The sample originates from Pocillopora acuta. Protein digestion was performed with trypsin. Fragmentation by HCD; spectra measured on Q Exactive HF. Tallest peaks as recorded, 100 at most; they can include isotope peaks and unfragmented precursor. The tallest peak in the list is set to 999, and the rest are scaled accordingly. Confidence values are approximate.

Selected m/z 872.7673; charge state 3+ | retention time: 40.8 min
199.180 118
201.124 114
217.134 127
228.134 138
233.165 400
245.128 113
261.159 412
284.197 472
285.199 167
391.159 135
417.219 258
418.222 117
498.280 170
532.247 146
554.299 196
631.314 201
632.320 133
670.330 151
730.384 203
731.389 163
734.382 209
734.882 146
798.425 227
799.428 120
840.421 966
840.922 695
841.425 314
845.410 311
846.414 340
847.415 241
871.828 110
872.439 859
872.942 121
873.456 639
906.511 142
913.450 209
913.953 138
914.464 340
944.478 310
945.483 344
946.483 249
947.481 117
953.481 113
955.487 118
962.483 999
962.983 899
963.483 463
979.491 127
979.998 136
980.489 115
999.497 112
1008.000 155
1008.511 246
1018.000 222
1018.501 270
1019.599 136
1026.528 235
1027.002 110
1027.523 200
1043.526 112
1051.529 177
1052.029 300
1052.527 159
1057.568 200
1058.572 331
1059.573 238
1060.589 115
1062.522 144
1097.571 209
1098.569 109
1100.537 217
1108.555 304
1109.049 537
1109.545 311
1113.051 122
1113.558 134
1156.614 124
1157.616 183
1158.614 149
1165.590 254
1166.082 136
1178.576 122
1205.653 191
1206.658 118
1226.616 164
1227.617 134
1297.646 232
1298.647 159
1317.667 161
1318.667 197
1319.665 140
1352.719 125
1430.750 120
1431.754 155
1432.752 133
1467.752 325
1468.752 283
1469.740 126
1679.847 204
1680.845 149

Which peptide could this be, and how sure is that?
LFMTAEPFPDGLAEAIDKGDVHSR (confidence 99%)

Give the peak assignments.
y18++ = 962.483, y16++ = 840.421, y18++ iso1 = 962.983, y16++ iso1 = 840.922, y18++ iso2 = 963.483, b2 = 261.159, a2 = 233.165, y14 = 1467.752, y16++ iso2 = 841.425, y14 iso1 = 1468.752, y19-H2O++ iso1 = 1018.501, y9-H2O = 1008.511, y9 = 1026.528, y12 = 1297.646, y7 = 798.425, y19-H2O++ = 1018.000, b21-H2O++ = 1100.537, y10 = 1097.571, y8 = 913.450, y14++ = 734.382, y16 = 1679.847, y9 iso1 = 1027.523, y4 = 498.280, y11 = 1226.616, y12 iso1 = 1298.647, y6 = 670.330, y16 iso1 = 1680.845, y14++ iso1 = 734.882, y20++ = 1062.522, y21++ iso1 = 1113.558, y11 iso1 = 1227.617, y22++ = 1178.576, y21++ = 1113.051, y7 iso1 = 799.428, y2-NH3 = 245.128, y18-H2O++ = 953.481, y19++ = 1027.002, y10 iso1 = 1098.569

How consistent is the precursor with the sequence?
Error +4.2 ppm vs. calculated m/z 872.7636.

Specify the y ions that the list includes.
y4, y6, y7, y8, y9, y10, y11, y12, y14, y16, y18, y19, y20, y21 and y22.